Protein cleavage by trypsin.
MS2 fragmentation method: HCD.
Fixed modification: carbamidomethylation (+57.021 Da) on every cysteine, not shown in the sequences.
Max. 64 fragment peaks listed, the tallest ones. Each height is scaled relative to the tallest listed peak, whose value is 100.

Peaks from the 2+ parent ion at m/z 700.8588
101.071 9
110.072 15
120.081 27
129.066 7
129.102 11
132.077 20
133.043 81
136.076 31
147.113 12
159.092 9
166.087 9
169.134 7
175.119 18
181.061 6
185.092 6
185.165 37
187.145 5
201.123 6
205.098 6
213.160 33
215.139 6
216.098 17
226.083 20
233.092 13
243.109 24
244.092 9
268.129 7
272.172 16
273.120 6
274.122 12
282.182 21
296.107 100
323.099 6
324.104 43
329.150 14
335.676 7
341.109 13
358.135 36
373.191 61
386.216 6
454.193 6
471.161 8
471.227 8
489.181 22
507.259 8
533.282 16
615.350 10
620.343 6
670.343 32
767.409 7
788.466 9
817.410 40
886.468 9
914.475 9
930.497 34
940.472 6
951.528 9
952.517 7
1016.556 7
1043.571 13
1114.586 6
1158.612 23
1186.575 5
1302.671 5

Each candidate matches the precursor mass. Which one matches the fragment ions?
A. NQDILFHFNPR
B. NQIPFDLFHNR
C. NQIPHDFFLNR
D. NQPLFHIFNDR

NQDILFHFNPR, listed as A.

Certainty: 99%
Annotated peaks:
101.071  Q immonium
110.072  H immonium
120.081  F immonium
175.119  y1
226.083  b2-NH3
243.109  b2
272.172  y2
335.676  y5++
341.109  b3-NH3
358.135  b3
386.216  y3
454.193  b4-NH3
471.227  b4
533.282  y4
670.343  y5
817.410  y6
930.497  y7
1043.571  y8
1158.612  y9